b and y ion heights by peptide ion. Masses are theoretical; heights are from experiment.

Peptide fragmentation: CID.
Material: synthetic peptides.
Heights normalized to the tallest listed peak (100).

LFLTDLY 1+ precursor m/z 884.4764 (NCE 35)
261.16(2) <b2+> / 295.17(2) <y2+> / 374.24(8) <b3+> / 475.29(6) <b4+> / 511.24(9) <y4+>
590.32(41) <b5+> / 624.32(10) <y5+> / 703.40(100) <b6+> / 771.39(2) <y6+>

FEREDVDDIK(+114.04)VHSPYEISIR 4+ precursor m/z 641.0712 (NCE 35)
217.11(1) <b3++> / 244.66(3) <y4++> / 277.12(4) <b2+> / 288.20(3) <y2+> / 339.15(6) <b5++>
375.24(32) <y3+> / 388.68(8) <b6++> / 390.72(5) <y6++> / 400.88(4) <y10+++> / 433.22(4) <b3+>
439.24(47) <y7++> / 446.20(25) <b7++> / 454.55(3) <b10+++> / 481.60(12) <y11+++> / 482.76(30) <y8++>
487.57(3) <b11+++> / 488.32(39) <y4+> / 503.71(27) <b8++> / 519.29(33) <y12+++> / 533.26(4) <b12+++>
551.29(40) <y9++> / 557.63(48) <y13+++> / 560.25(14) <b9++> / 562.26(20) <b4+> / 594.62(5) <b14+++>
595.98(19) <y14+++> / 600.82(28) <y10++> / 617.36(45) <y5+> / 629.00(29) <y15+++> / 648.97(3) <b15+++>
667.34(7) <y16+++> / 677.29(55) <b5+> / 681.32(23) <b10++> / 691.99(24) <b16+++> / 710.36(1) <y17+++>
721.89(100) <y11++> / 729.68(4) <b17+++> / 758.69(4) <b18+++> / 762.39(12) <y18+++> / 776.36(30) <b6+>
778.43(32) <y12++> / 780.43(18) <y6+> / 796.39(4) <b19+++> / 799.38(17) <b12++> / 805.40(13) <y19+++>
835.95(53) <y13++> / 842.90(39) <b13++> / 877.48(27) <y7+> / 891.38(32) <b7+> / 893.46(60) <y14++>
942.99(1) <y15++> / 964.51(15) <y8+> / 972.96(4) <b15++> / 1000.51(1) <y16++> / 1006.41(45) <b8+>
1037.48(10) <b16++> / 1101.57(5) <y9+> / 1119.50(16) <b9+> / 1137.54(2) <b18++> / 1200.64(2) <y10+>

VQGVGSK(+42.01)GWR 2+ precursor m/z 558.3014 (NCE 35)
175.12(2) <y1+> / 228.13(24) <b2+> / 285.16(11) <b3+> / 361.20(4) <y2+> / 366.69(1) <y6++>
384.22(15) <b4+> / 418.22(14) <y3+> / 441.25(2) <b5+> / 444.74(6) <y8++> / 508.77(14) <y9++>
528.28(2) <b6+> / 588.33(6) <y4+> / 675.36(9) <y5+> / 698.38(5) <b7+> / 732.38(60) <y6+>
755.40(2) <b8+> / 831.45(9) <y7+> / 888.47(100) <y8+> / 941.48(4) <b9+>

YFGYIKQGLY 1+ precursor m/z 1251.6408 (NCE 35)
368.16(4) <b3+> / 480.25(1) <y4+> / 531.22(9) <b4+> / 608.34(27) <y5+> / 644.31(15) <b5+>
721.42(9) <y6+> / 772.40(10) <b6+> / 884.49(4) <y7+> / 900.46(47) <b7+> / 941.51(12) <y8+>
957.48(13) <b8+> / 1070.57(100) <b9+> / 1088.58(4) <y9+>

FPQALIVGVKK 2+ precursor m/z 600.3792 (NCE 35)
245.13(7) <b2+> / 275.21(8) <y2+> / 373.19(6) <b3+> / 374.28(3) <y3+> / 414.29(1) <y8++>
431.30(19) <y4+> / 444.22(12) <b4+> / 478.32(19) <y9++> / 526.84(100) <y10++> / 527.33(54) <b10++>
530.37(25) <y5+> / 557.31(17) <b5+> / 643.45(30) <y6+> / 670.39(13) <b6+> / 756.53(37) <y7+>
769.46(10) <b7+> / 826.48(6) <b8+> / 827.57(50) <y8+> / 925.55(21) <b9+> / 955.63(38) <y9+>
1052.68(4) <y10+> / 1053.65(8) <b10+>

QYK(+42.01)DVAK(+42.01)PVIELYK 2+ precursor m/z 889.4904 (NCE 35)
292.13(1) <b2+> / 310.18(2) <y2+> / 423.26(3) <y3+> / 462.23(5) <b3+> / 552.30(12) <y4+>
577.26(2) <b4+> / 658.88(24) <y11++> / 665.39(5) <y5+> / 676.33(7) <b5+> / 743.93(7) <y12++>
747.37(8) <b6+> / 764.46(2) <y6+> / 825.46(2) <y13++> / 861.51(100) <y7+> / 917.47(17) <b7+>
1031.61(33) <y8+> / 1102.65(54) <y9+> / 1113.59(2) <b9+> / 1201.72(13) <y10+> / 1226.68(5) <b10+>
1316.75(19) <y11+> / 1355.72(2) <b11+> / 1468.80(2) <b12+> / 1486.85(5) <y12+> / 1631.87(1) <b13+>

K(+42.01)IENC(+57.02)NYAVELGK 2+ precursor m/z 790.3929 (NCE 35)
284.20(16) <b2+> / 317.22(13) <y3+> / 413.24(12) <b3+> / 446.26(43) <y4+> / 447.24(4) <y8++>
482.71(1) <b7++> / 518.23(2) <b8++> / 527.28(8) <b4+> / 545.33(20) <y5+> / 567.77(2) <b9++>
616.37(22) <y6+> / 632.29(1) <b10++> / 648.80(2) <y11++> / 687.31(8) <b5+> / 705.34(2) <y12++>
717.34(1) <b12++> / 779.43(9) <y7+> / 801.36(2) <b6+> / 893.47(17) <y8+> / 964.42(9) <b7+>
1035.46(8) <b8+> / 1053.50(24) <y9+> / 1134.52(26) <b9+> / 1167.55(48) <y10+> / 1263.57(13) <b10+>
1296.59(100) <y11+> / 1376.65(17) <b11+> / 1409.67(3) <y12+> / 1433.67(2) <b12+>

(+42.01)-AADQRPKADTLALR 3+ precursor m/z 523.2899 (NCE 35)
175.12(7) <y1+> / 185.09(4) <b2+> / 359.24(19) <y3+> / 440.74(11) <b8++> / 444.27(56) <y8++>
472.32(19) <y4+> / 492.80(15) <y9++> / 498.25(22) <b9++> / 548.77(7) <b10++> / 570.85(26) <y10++>
573.37(44) <y5+> / 584.28(19) <b5+> / 634.88(70) <y11++> / 688.40(19) <y6+> / 692.39(100) <y12++>
697.38(4) <b13++> / 727.91(93) <y13++> / 759.44(15) <y7+> / 809.43(7) <b7+>

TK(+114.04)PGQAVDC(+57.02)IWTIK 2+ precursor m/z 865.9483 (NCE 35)
344.19(21) <b2+> / 361.24(2) <y3+> / 547.32(3) <y4+> / 626.33(2) <b5+> / 685.83(1) <b11++>
694.36(28) <y12++> / 697.36(3) <b6+> / 736.35(1) <b12++> / 792.90(5) <b13++> / 796.43(4) <b7+>
815.42(2) <y13++> / 820.44(6) <y6+> / 911.46(3) <b8+> / 935.47(6) <y7+> / 1034.53(4) <y8+>
1105.57(6) <y9+> / 1184.57(3) <b10+> / 1233.63(1) <y10+> / 1370.65(3) <b11+> / 1387.70(100) <y12+>

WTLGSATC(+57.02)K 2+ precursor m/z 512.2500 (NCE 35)
288.13(28) <b2+> / 307.14(4) <y2+> / 368.69(3) <y7++> / 401.22(2) <b3+> / 408.19(10) <y3+>
458.24(3) <b4+> / 479.23(36) <y4+> / 545.27(2) <b5+> / 566.26(7) <y5+> / 616.31(3) <b6+>
623.28(42) <y6+> / 736.37(100) <y7+> / 837.41(11) <y8+> / 877.39(2) <b8+>